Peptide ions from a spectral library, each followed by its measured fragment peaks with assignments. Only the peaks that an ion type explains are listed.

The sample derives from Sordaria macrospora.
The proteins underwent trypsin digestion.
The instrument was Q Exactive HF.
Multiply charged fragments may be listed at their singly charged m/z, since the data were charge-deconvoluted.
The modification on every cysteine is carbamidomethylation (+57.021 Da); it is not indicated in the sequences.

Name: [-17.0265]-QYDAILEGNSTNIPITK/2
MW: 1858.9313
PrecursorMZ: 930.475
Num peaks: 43
129.103 5 y1-H2O
130.087 2 y1-NH3
136.077 4 imm(Y)
147.113 4 y1
183.149 5 int. IP-CO
197.129 1 int. IT-H2O
199.181 2 int. IL-CO
211.144 5 int. IP
215.139 3 int. IT
216.100 1 int. TN
227.176 2 int. IL
228.136 2 int. NI
230.150 4 y2-H2O
243.135 2 int. LE
247.109 5 a2
248.161 21 y2
275.102 8 b2
300.154 2 int. DAI
312.193 7 int. PIT
361.245 2 y3
390.130 42 b3
416.215 1 int. STNI
433.172 23 a4
440.291 2 y4-H2O
458.298 100 y4
461.167 81 b4
546.256 16 a5
571.379 5 y5
574.252 37 b5
685.432 2 y6
687.334 8 b6
786.478 2 y7
816.374 2 b7
873.498 4 y8
987.533 3 y9
1027.544 2 y10-NH3
1044.570 29 y10
1155.600 1 y11-H2O
1156.583 2 y11-NH3
1173.615 21 y11
1269.659 2 y12-NH3
1286.695 29 y12
1402.656 2 b13
Probability: 0.99